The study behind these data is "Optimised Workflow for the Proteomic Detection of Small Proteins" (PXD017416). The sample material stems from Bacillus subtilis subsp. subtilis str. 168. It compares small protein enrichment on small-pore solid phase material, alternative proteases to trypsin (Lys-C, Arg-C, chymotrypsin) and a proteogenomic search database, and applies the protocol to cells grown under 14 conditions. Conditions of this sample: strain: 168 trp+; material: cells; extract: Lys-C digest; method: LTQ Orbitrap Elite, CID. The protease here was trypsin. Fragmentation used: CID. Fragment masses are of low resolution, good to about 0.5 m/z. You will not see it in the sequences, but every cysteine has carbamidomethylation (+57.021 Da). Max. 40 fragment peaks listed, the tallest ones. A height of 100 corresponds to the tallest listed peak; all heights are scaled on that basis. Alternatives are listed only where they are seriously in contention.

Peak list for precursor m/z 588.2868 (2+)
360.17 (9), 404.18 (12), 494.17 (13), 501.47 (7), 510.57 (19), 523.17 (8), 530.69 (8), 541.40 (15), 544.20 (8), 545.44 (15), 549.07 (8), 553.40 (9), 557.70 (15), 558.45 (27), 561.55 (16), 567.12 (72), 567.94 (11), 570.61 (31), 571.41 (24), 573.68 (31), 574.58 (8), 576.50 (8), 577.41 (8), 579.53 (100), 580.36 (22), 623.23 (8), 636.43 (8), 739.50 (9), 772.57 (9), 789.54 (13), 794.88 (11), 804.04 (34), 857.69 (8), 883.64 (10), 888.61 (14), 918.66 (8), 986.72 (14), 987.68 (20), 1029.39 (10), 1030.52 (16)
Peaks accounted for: y3 (404.18), y6 (789.54), y7 (918.66), y8++ (510.57), b8 (1029.39), y8-H2O++ (501.47), precursor-H2O++ (579.53)
Possible sequences:
- [Carbamyl]-LTEEQQWAK: 0.45
- none of these: 0.55
Precursor neutral mass: 1174.559 Da